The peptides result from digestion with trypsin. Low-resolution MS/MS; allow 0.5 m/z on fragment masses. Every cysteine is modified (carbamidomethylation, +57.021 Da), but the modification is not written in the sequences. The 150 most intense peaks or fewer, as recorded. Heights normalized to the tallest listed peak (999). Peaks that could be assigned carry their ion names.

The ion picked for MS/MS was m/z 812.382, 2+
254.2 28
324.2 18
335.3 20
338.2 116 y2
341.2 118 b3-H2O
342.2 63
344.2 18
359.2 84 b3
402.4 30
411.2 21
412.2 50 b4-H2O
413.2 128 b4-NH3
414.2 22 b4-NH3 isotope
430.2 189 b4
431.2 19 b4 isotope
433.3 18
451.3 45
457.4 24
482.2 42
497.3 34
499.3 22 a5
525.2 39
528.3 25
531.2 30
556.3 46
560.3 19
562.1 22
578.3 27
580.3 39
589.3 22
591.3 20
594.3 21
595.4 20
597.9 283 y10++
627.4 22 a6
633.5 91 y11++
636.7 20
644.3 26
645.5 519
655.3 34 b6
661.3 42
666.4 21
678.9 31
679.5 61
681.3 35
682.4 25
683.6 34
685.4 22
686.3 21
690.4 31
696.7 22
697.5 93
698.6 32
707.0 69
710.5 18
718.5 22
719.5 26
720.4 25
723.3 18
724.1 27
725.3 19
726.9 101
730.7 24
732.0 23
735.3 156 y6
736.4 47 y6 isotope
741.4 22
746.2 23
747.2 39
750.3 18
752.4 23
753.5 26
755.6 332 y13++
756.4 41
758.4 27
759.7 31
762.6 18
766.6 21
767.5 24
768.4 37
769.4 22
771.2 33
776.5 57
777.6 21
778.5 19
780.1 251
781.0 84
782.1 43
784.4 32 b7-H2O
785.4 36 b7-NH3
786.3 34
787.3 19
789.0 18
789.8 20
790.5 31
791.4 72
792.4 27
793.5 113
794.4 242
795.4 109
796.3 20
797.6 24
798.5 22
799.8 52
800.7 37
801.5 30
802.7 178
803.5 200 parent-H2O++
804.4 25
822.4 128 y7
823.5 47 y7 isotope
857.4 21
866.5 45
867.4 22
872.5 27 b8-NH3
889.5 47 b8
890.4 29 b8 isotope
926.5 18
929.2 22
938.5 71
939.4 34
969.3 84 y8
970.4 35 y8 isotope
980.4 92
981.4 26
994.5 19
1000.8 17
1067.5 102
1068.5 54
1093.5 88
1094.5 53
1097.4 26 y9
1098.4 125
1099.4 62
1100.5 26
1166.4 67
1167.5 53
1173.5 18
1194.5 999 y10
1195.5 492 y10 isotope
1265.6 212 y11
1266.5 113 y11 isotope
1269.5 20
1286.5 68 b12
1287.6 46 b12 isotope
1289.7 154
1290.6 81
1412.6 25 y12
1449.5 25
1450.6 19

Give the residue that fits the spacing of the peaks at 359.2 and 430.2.
Observed 71.0, residue mass 71.0, matched to alanine (A).

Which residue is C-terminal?
Arginine, i.e. R.

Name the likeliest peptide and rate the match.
{"NPFAPQFSPNADYR": "99%"}

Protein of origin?
Protocadherin Fat 4 (CGI_10011029, K1QB61), residues 3735 to 3748 (other genes whose proteins hold it: 1).

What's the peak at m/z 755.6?
The signal at m/z 755.6 is annotated y13++: the last 13 residues (PFAPQFSPNADYR), charge 2+.

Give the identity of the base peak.
Ion: y10. m/z: 1194.5. Corresponds to the last 10 residues (PQFSPNADYR), charge 1+.

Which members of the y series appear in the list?
y2, y6, y7, y8, y9, y10, y11, y12 and y13.